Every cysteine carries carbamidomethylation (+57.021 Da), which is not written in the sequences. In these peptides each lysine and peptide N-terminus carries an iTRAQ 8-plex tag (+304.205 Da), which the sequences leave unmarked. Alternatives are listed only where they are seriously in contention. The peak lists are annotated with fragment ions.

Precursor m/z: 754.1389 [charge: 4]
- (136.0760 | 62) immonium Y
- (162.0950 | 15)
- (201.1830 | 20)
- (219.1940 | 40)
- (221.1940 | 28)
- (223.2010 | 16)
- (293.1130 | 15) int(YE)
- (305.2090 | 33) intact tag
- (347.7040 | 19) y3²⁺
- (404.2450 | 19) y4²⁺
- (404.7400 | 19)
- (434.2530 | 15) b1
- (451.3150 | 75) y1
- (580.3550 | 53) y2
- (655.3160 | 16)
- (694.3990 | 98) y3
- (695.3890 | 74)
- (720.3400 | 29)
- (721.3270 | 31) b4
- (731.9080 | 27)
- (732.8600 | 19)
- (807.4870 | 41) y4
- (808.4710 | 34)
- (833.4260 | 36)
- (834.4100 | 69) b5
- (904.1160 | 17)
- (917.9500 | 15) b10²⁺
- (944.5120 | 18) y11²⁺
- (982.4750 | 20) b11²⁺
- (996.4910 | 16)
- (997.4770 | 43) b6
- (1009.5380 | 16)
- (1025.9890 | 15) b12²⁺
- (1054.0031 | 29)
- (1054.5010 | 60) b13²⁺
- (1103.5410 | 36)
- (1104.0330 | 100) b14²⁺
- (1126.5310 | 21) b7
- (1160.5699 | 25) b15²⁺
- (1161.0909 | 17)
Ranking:
  EGN[+0.9840]DLYEEM[+15.9949]KESGVINEK - 0.90
Mods: deamidation on N3 and oxidation on M9
Chemical formula: C108[13C]21H209N30[15N]3O46S
Calculated monoisotopic mass: 3012.5366 Da
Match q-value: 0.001
Organism: Phaeodactylum tricornutum

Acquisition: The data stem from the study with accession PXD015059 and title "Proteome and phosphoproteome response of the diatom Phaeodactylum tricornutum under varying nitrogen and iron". Source organism: Phaeodactylum tricornutum. Conditions of this sample: material: cells. Enzymatic digestion was performed using trypsin. The instrument was LTQ Orbitrap Velos.